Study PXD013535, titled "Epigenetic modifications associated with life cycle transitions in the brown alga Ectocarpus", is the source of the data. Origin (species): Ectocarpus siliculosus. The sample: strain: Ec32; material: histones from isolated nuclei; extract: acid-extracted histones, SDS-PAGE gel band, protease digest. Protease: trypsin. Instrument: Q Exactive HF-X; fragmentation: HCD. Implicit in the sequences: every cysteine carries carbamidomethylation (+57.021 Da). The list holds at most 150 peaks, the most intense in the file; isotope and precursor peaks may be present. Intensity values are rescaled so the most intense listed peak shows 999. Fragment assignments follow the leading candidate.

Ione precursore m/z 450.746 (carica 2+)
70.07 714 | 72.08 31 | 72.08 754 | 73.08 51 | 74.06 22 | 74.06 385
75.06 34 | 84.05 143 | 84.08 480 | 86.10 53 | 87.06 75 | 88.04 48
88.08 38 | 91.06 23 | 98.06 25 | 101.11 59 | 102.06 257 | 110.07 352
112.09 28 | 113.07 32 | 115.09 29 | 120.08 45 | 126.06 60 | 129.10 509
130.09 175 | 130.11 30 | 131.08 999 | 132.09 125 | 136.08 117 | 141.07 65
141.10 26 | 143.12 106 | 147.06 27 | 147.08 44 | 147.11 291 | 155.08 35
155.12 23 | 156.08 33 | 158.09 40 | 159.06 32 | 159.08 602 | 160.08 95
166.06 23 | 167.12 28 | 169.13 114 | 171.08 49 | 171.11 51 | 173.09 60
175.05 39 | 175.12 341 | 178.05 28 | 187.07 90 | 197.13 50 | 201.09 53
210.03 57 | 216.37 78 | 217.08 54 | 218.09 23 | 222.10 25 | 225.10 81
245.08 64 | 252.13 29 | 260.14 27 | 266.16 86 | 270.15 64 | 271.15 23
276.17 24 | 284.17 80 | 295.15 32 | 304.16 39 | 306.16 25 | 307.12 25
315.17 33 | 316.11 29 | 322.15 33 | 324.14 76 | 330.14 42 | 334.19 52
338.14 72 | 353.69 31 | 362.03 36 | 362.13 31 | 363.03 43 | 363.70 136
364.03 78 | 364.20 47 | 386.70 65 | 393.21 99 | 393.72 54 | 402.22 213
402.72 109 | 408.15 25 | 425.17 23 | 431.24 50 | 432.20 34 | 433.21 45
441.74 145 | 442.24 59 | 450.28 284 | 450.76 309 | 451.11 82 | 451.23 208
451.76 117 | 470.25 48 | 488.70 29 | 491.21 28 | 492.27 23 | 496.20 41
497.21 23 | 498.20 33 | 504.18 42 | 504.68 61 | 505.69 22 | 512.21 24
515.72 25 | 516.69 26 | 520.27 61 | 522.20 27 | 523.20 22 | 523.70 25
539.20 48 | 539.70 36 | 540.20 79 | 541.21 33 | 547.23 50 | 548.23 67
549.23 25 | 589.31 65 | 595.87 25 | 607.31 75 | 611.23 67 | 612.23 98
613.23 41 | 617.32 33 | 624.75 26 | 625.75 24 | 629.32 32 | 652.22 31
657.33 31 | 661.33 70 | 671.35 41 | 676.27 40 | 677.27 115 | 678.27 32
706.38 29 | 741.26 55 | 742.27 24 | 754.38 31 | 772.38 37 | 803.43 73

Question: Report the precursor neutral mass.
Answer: 899.477 Da, from (m/z − 1.00728) × 2.

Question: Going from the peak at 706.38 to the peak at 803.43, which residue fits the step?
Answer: Gap of 97.05 observed, consistent with residue mass 97.05 for proline (P).

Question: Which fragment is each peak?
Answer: 147.11 -> y1 +K, 284.17 -> y2 +H, 470.25 -> y3 +W, 607.31 -> y4 +H, 304.16 -> y4^2, 706.38 -> y5 +V, 353.69 -> y5^2, 803.43 -> y6 +P, 402.22 -> y6^2, 431.24 -> b4, 617.32 -> b5 +W, 754.38 -> b6 +H, 129.10 -> y1-18, 130.09 -> y1-17, 266.16 -> y2-18, 167.12 -> a2, 441.74 -> prec-18^2, 334.19 -> internal PVH, 520.27 -> internal PVHW, 657.33 -> internal PVHWH, 70.07 -> imm P, 72.08 -> imm V, 84.08 -> imm K-17, 101.11 -> imm K, 110.07 -> imm H, 73.08 -> imm V 13C, 130.11 -> y1-18 13C, 402.72 -> y6^2 13C, 442.24 -> prec-18^2 13C

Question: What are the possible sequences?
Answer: PPVHWHK [very strong, 99%]

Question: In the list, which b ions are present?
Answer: b4, b5 and b6.

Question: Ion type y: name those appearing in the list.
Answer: y1, y2, y3, y4, y5 and y6.